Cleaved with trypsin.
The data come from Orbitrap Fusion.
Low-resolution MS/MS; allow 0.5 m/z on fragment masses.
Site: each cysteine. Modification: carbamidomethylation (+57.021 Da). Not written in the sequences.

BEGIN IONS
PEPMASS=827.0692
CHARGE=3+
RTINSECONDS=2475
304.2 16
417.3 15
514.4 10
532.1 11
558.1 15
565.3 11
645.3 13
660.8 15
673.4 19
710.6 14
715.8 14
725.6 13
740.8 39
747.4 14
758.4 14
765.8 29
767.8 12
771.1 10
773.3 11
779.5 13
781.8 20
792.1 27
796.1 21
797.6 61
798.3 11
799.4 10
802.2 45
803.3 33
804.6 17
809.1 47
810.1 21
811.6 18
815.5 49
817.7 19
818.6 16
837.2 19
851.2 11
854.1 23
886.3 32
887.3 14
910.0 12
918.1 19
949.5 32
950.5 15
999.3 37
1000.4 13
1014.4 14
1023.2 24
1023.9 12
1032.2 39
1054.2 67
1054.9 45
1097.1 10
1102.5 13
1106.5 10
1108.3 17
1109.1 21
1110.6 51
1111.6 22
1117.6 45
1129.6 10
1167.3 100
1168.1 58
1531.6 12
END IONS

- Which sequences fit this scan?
  DMGIDIQIIEDGETFEDNALIK (99%)

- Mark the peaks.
  b(3) = 304.2, b(5) = 532.1, y(5) = 558.1, b(6) = 645.3, y(6) = 673.4, b(13)²⁺ = 715.8, y(13)²⁺ = 740.8, b(14)²⁺ = 765.8, b(7) = 773.3, y(14)²⁺ = 797.6, y(7) = 802.2, y(15)²⁺ = 854.1, b(8) = 886.3, b(8) iso1 = 887.3, y(16)²⁺ = 918.1, y(8) = 949.5, y(8) iso1 = 950.5, b(9) = 999.3, b(9) iso1 = 1000.4, y(18)²⁺ = 1032.2, b(19)²⁺ = 1054.2, b(20)²⁺ = 1110.6, b(21)²⁺ = 1167.3

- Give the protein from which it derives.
  dITP/XTP pyrophosphatase (B2M23_12445, A0AAC9W3I1), residues 32 to 53.